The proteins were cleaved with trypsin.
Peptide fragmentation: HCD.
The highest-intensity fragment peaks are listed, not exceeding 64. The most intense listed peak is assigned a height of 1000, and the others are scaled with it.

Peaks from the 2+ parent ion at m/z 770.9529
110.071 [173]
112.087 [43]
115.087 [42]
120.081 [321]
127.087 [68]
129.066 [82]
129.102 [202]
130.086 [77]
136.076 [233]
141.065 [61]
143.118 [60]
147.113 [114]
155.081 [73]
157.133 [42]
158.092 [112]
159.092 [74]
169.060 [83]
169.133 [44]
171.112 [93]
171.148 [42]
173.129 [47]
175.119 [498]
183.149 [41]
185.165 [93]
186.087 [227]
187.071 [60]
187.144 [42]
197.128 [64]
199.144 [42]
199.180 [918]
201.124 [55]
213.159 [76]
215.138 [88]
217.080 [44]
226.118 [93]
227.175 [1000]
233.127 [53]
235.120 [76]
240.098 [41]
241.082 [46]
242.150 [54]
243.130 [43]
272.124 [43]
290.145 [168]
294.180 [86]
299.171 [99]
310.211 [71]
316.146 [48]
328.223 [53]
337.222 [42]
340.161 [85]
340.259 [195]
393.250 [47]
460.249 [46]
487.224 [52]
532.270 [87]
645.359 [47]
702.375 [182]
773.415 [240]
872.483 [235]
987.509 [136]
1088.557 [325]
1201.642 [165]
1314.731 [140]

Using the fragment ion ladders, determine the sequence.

The precursor has m/z 770.9529 and charge 2+, which gives a neutral mass of 1539.891 Da.

y ladder, starting at 19.018 for water plus a proton, read from the C-terminus:
y1 175.119: +156.101 = R
y2 290.145: +115.026 = D
y4 532.270: +242.125 = a gap, perhaps E + L/I, or K + N
y5 645.359: +113.089 = L/I
y6 702.375: +57.016 = G
y7 773.415: +71.040 = A
y8 872.483: +99.068 = V
y9 987.509: +115.026 = D
y10 1088.557: +101.048 = T
y11 1201.642: +113.085 = L/I
y12 1314.731: +113.089 = L/I
Beyond the last y ion, up to the whole peptide (MH+): 226.17 = a mass that would fit L/I + L/I

b series read N-terminus first; origin at a proton (1.007):
b2 227.175: +226.168 = a mass that would fit L/I + L/I
b3 340.259: +113.084 = L/I

So far the sequence reads [226.168 Da]LLTDVAGL[242.125 Da]DR, with masses in place of the unread parts. Any L could be I.

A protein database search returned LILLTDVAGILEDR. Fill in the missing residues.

226.168: LI, 226.168 by calculation
242.125: LE, 242.127 by calculation
Total: 1539.887 Da calculated, 1539.891 Da from the precursor.

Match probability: 0.99
Fragment matches: {"y1": 175.119, "y2": 290.145, "y4": 532.270, "y5": 645.359, "y6": 702.375, "y7": 773.415, "y8": 872.483, "y9": 987.509, "y10": 1088.557, "y11": 1201.642, "y12": 1314.731, "b2": 227.175, "b3": 340.259, "y1-NH3": 158.092, "a2": 199.180, "int(AG)": 129.066, "int(VA-CO)": 143.118, "int(VA)": 171.112, "int(LT-CO)": 187.144, "int(LT-H2O)": 197.128, "int(LT)": 215.138, "int(TD)": 217.080, "int(AGI)": 242.150, "int(LLT-H2O)": 310.211, "int(LLT)": 328.223, "Imm-R-NH3": 112.087}